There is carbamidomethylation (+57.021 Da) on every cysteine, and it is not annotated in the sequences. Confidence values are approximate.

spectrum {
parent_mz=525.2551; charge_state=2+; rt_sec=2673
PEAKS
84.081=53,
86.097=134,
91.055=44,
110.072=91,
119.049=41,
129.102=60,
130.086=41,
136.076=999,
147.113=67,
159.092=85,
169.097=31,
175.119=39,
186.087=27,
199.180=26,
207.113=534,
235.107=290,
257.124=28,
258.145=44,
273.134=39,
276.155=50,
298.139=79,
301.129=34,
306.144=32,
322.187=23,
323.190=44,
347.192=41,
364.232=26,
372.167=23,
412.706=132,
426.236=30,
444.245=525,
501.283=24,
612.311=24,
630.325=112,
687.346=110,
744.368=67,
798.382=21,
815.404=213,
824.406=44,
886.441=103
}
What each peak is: 84.081 [immonium K-NH3]; 129.102 [y1-H2O]; 130.086 [y1-NH3]; 136.076 [immonium Y]; 147.113 [y1]; 159.092 [immonium W]; 169.097 [int PA]; 186.087 [int AN]; 207.113 [a2]; 235.107 [b2]; 257.124 [int AAN]; 258.145 [y2-H2O]; 273.134 [int NW-CO]; 276.155 [y2]; 298.139 [int PAE]; 301.129 [int NW]; 306.144 [b3]; 347.192 [y3]; 372.167 [int ANW]; 426.236 [y4-H2O]; 444.245 [y4]; 612.311 [y5-H2O]; 630.325 [y5]; 744.368 [y6]; 798.382 [y7-NH3]; 815.404 [y7]; 886.441 [y8]
Best candidate: YAANWPAEK (confidence 0.99)
PTMs: none
Molecular formula: C49H68N12O14
Precursor error: -2.0 ppm
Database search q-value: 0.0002
Organism: Segatella baroniae
Measured neutral mass: 1048.496 Da
Order not shown by the fragments: none

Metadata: Sampled organism(s): Segatella baroniae B14. Recorded for this sample: strain: B14; material: cells; medium: M2-B. The peptides result from digestion with trypsin. The instrument was Q Exactive HF, and the fragmentation method was HCD.